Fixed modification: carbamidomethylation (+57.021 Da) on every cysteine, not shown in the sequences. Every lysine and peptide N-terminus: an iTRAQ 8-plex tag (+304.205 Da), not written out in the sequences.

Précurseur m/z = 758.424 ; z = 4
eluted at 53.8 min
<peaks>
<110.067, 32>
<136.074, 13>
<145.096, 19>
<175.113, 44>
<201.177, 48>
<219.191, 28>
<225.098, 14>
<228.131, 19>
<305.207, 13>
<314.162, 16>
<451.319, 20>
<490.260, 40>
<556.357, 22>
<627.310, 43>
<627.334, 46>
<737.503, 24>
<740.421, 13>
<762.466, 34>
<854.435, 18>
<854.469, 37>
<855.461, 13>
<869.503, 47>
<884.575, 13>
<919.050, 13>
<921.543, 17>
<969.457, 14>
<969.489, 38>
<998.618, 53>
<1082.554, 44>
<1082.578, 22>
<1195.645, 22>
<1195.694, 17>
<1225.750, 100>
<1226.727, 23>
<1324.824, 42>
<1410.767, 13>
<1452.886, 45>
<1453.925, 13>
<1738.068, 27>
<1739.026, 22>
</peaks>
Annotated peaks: 490.26 [y4], 627.31 [y5], 314.16 [y5++], 854.44 [y7], 969.49 [y8], 1082.55 [y9], 1195.65 [y10], 737.50 [b1], 884.58 [b2], 998.62 [b3], 556.36 [b4++], 1225.75 [b5], 1324.82 [b6], 1452.89 [b7], 762.47 [b8++], 225.10 [int. HS], 228.13 [int. NL]
Assignment: KFNLNVQAVNVLLDNIHSIDR, 0.99
Mods: only the fixed ones
Formula: C121[13C]14H224N38[15N]2O38
Calculated monoisotopic mass: 3029.7236 Da
Matched intensity: 51%
Bonds covered: 14 of 20
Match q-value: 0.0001
Measured neutral mass: 3029.667 Da
Residues the ladder does not order: V9-V11, N15-I16, S18-R21

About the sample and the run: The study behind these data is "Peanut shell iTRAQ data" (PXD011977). The sample was taken from Arachis hypogaea. Experimental condition: run type: fraction series; material: shell; extract: high-pH reversed-phase peptide fraction; itraq channels: mixed treatment conditions. Digested with trypsin. The instrument used was TripleTOF 5600.